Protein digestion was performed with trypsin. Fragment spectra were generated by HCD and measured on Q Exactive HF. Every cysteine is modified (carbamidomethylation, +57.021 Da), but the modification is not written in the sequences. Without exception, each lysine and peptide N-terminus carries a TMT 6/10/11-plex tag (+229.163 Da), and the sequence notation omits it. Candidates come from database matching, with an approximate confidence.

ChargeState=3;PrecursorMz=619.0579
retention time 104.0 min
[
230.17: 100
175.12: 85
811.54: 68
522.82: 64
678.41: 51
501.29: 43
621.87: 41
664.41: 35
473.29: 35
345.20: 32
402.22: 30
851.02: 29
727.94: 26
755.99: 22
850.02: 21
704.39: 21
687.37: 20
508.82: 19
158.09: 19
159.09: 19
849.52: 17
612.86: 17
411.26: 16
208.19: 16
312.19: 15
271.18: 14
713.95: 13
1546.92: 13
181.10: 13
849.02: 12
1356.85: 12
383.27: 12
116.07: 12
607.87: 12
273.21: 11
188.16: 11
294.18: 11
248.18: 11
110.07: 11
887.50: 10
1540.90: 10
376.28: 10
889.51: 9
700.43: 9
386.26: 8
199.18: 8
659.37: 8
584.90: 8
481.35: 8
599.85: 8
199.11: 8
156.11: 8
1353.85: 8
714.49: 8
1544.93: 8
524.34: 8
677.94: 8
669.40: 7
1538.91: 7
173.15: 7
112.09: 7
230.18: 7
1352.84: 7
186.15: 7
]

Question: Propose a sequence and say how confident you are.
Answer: DGVWKPTLVILR
Probability: 99%
Could also be: n/a

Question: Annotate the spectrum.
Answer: {"tag ion": 230.17, "y1": 175.12, "y7": 811.54, "b5^2": 522.82, "b8^2": 678.41, "b3": 501.29, "b7^2": 621.87, "a3": 473.29, "b1": 345.20, "b2": 402.22, "b9^2": 727.94, "y11^2": 755.99, "b4": 687.37, "y1-NH3": 158.09, "Imm-W": 159.09, "b7-H2O^2": 612.86, "PTLV internal": 411.26, "PTL internal": 312.19, "y2-NH3": 271.18, "PT-H2O internal": 181.10, "PTL-H2O internal": 294.18, "GVWK internal": 700.43, "a4": 659.37, "y8^2": 584.90, "PT internal": 199.11, "y6": 714.49, "PTLVI internal": 524.34, "y9^2": 677.94, "b8-H2O^2": 669.40, "Imm-R-NH3": 112.09}

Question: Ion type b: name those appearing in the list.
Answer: b1, b2, b3, b4, b5, b7, b8 and b9.

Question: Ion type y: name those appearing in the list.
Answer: y1, y6, y7, y8, y9 and y11.